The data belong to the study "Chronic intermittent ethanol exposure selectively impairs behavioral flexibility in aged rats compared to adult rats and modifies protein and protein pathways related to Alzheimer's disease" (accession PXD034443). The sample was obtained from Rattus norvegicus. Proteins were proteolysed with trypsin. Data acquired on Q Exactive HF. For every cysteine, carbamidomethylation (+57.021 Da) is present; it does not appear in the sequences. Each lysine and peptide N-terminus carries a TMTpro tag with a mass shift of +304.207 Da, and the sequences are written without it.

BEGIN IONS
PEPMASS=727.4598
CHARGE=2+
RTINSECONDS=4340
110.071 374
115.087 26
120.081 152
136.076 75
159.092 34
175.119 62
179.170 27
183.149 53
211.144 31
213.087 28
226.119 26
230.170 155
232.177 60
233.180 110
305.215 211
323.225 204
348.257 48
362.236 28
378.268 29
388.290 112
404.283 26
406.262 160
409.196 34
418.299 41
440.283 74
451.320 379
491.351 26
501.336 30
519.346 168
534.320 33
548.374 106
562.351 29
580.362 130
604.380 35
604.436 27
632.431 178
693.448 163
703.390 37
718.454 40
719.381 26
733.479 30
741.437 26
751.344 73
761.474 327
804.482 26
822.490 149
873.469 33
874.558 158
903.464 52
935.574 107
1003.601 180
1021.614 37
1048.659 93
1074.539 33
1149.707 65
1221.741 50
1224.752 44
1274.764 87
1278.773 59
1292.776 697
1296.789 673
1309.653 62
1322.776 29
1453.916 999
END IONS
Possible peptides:
1. TLLELEK	0.99
Mods: only the fixed ones
Molecular formula: C54[13C]14H118N10[15N]4O19
Intensity explained: 47%
Bond coverage: 6 of 6
Observed mass: 1452.905 Da
Stretches of unproven order: none
Peak labels: 305.215 cleaved tag, 378.268 a1, 406.262 b1, 451.320 y1, 491.351 a2, 501.336 b2-18, 519.346 b2, 562.351 y2-18, 580.362 y2, 604.436 a3, 632.431 b3, 693.448 y3, 718.454 parent-18^2, 733.479 a4, 761.474 b4, 804.482 y4-18, 822.490 y4, 874.558 b5, 935.574 y5, 1003.601 b6, 1048.659 y6, 1453.916 parent